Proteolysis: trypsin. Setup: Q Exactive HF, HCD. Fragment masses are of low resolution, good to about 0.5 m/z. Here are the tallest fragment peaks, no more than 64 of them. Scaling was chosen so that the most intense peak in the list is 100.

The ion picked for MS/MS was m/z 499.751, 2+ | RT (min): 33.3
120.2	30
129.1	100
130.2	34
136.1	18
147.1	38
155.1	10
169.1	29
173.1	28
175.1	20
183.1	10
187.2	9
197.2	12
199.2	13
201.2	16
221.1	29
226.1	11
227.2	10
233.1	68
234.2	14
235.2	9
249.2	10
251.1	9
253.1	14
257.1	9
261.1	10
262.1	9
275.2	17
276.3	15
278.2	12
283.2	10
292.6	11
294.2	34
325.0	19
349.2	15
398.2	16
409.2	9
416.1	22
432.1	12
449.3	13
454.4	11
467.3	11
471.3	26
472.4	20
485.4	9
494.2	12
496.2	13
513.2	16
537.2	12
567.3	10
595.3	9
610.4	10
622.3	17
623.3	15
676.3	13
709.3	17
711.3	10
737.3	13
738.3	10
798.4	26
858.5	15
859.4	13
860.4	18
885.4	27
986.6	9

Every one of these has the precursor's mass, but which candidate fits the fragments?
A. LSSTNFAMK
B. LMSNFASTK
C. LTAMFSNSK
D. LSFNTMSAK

(A)
Counting the matched b and y ions gives 9 for A, 2 for B, 3 for C and 5 for D.

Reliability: 0.99
Peak identities: 129.1 [y1-H2O], 147.1 [y1], 120.2 [imm. F], 173.1 [a2], 885.4 [y8], 798.4 [y7], 201.2 [b2], 349.2 [y3], 496.2 [y4], 278.2 [y2], 610.4 [y5], 711.3 [y6], 183.1 [b2-H2O]